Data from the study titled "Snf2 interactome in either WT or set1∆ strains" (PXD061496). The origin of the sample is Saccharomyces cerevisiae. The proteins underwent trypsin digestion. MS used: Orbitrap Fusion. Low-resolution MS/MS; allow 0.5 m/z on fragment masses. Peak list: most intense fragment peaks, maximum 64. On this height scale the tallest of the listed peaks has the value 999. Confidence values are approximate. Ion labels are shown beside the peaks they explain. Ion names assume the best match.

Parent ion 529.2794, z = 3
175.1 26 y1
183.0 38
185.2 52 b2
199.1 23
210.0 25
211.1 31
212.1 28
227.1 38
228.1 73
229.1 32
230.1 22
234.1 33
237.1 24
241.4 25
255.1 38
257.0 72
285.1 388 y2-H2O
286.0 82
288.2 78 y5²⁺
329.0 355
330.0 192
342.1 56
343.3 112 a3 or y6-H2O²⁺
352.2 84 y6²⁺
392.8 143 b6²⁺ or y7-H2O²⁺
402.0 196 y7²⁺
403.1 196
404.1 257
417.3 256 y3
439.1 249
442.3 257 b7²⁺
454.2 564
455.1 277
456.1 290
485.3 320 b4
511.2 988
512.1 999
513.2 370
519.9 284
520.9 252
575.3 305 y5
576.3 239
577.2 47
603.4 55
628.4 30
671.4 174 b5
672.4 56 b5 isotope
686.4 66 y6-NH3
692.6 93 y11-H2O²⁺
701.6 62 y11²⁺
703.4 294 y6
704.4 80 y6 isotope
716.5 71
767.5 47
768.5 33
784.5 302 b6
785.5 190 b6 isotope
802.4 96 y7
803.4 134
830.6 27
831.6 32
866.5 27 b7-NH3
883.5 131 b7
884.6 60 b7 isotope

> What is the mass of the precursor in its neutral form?
1584.816 Da, where the mass equals 3 times (m/z − 1.00728).

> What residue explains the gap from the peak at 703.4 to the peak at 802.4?
The peaks are 99.0 apart, matching valine (V) with residue mass 99.1.

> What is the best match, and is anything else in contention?
IAWNWIVQSANQR [0.99]

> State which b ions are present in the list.
b2, b4, b5, b6 and b7.